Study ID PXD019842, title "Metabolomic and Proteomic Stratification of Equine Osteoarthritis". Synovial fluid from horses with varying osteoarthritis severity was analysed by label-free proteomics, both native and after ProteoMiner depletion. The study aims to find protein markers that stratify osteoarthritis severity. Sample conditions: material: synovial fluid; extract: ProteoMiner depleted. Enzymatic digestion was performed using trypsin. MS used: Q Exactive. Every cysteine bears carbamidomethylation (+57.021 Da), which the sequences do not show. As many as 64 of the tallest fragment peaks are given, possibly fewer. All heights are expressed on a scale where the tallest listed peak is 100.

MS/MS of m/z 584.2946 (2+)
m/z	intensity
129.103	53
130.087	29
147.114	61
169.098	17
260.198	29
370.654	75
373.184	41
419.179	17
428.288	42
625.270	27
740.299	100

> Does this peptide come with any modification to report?
The answer is no.

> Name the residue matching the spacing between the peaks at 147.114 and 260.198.
It works out to 113.084, which fits leucine or isoleucine (L/I) (residue mass 113.084).

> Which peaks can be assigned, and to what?
y(1) +K (147.11) | y(2) +L (260.20) | y(4) +PA (428.29) | b(3) +RTD (373.18) | b(5) +HD (625.27) | b(6) +D (740.30) | b(6)++ (370.65) | b(7)++ +P (419.18) | y(1)-H2O (129.10) | y(1)-NH3 (130.09) | int(PA) (169.10)

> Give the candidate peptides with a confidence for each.
RTDHDDPALK
P(correct): 99%

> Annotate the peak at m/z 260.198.
The signal at m/z 260.198 is annotated y(2): the last 2 residues (LK), charge 1+.